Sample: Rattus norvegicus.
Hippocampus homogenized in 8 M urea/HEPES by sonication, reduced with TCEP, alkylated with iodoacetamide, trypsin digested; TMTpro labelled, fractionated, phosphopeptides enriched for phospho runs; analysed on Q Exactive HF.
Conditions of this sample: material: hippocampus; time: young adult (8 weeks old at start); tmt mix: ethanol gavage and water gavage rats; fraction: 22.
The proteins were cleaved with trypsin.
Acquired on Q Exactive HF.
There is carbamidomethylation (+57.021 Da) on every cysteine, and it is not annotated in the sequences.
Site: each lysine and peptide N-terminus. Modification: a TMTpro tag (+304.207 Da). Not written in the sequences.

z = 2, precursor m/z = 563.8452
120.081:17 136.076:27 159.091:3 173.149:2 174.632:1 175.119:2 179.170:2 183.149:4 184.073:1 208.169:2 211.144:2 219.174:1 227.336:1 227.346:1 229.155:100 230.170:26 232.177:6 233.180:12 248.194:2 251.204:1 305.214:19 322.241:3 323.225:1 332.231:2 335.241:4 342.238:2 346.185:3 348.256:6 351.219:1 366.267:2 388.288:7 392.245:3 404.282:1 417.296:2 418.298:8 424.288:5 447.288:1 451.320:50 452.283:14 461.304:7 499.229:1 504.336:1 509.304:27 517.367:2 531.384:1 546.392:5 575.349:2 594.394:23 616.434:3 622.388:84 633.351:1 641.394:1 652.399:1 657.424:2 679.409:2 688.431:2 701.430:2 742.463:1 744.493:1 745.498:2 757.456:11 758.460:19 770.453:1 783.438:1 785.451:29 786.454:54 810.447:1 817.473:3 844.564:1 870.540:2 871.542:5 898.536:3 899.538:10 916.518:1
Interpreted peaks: y2 +PL 229.155, y3 +L 342.238, b1 +F 452.283, b2 +G 509.304, b3 +L 622.388, b4 +Y 785.451, b5 +L 898.536, y2-H2O 211.144, a1 424.288, a3 594.394, a4 757.456, a5 870.540, F immonium 120.081, Y immonium 136.076, intact tag 305.214
Possible identities: {"FGLYLPL": 0.80}
Precursor neutral mass: 1125.676 Da